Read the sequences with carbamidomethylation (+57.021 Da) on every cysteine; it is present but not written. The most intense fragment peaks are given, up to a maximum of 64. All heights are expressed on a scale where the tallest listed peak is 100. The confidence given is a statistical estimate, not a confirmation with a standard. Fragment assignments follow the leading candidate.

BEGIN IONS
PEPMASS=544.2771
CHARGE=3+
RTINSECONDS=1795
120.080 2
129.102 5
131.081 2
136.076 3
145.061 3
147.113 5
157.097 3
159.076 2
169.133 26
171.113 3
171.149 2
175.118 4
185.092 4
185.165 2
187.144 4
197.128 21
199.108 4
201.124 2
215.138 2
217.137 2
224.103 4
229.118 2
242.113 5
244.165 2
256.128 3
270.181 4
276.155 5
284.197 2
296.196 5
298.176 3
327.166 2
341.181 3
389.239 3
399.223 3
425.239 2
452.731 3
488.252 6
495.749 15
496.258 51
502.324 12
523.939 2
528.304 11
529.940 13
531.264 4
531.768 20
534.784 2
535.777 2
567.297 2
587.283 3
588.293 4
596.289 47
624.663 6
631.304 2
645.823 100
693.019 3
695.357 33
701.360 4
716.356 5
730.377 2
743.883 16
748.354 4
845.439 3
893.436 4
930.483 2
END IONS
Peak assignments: 175.118 y1, 748.354 y7, 452.731 y8++, 488.252 y9++, 531.768 y10++, 596.289 y11++, 645.823 y12++, 695.357 y13++, 743.883 y14++, 496.258 y14+++, 145.061 b1, 242.113 b2, 341.181 b3, 587.283 y11-H2O++, 224.103 b2-H2O, 131.081 internal SA-CO, 159.076 internal SA, 169.133 internal PV-CO, 197.128 internal PV, 201.124 internal VE-CO, 229.118 internal VE, 296.196 internal PVV, 425.239 internal PVVE
First choice: [Carbamyl]-TPVVESARPNSTSSR (0.99)
Explained intensity: 69%; Backbone bonds with an ion: 9 of 14; Source protein: Autism susceptibility gene 2 protein (AUTS2, Q8WXX7); Location: 946-960; Species: Homo sapiens

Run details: Biological source: Homo sapiens. Recorded for this sample: strain: U2OS; treatment: hydroxyurea; time: 2 h; extract: His10-SUMO-2 conjugate purification (denaturing). Protein digestion was performed with trypsin. Fragmentation type: HCD.